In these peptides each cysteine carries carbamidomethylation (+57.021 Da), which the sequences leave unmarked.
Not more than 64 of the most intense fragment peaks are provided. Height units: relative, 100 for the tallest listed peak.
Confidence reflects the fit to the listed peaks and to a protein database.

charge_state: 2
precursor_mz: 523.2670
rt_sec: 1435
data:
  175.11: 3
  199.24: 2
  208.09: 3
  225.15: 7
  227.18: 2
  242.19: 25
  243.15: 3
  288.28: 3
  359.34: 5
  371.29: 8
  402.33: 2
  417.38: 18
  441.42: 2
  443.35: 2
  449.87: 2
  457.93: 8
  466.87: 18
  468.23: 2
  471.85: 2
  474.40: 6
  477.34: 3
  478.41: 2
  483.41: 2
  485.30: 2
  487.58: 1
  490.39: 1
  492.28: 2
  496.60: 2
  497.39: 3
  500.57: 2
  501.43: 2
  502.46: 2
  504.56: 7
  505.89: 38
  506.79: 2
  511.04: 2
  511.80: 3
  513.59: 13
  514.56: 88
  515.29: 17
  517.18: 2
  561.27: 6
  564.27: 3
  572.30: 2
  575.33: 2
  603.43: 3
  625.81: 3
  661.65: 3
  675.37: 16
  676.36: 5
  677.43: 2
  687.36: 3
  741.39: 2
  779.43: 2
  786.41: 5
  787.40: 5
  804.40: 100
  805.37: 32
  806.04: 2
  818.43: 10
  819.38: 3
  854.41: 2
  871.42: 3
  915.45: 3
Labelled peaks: 175.11 -> y1 +R; 288.28 -> y2 +I; 359.34 -> y3 +A; 474.40 -> y4 +D; 561.27 -> y5 +S; 675.37 -> y6 +N; 804.40 -> y7 +E; 466.87 -> y8 2+ +Q; 242.19 -> b2 +LQ; 371.29 -> b3 +E; 485.30 -> b4 +N; 572.30 -> b5 +S; 687.36 -> b6 +D; 871.42 -> b8 +AI; 786.41 -> y7-H2O; 915.45 -> y8-NH3; 457.93 -> y8-H2O 2+; 225.15 -> b2-NH3; 854.41 -> b8-NH3; 514.56 -> prec-H2O 2+; 676.36 -> y6 iso1; 805.37 -> y7 iso1
Sequences that fit:
#1 LQENSDAIR [probable, 85%]
#2 LQENSDALR [outside chance, 15%]
Bonds covered: 8 of 8
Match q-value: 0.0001
Observed mass: 1044.519 Da

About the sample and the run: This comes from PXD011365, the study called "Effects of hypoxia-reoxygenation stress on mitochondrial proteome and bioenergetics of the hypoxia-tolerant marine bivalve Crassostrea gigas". The specimen is from Magallana gigas. Sample details: material: gill mitochondria; extract: phosphoprotein-enriched mitochondrial proteins. The enzyme used for digestion was trypsin. Fragmentation was carried out by CID. Low-resolution MS/MS; allow 0.5 m/z on fragment masses.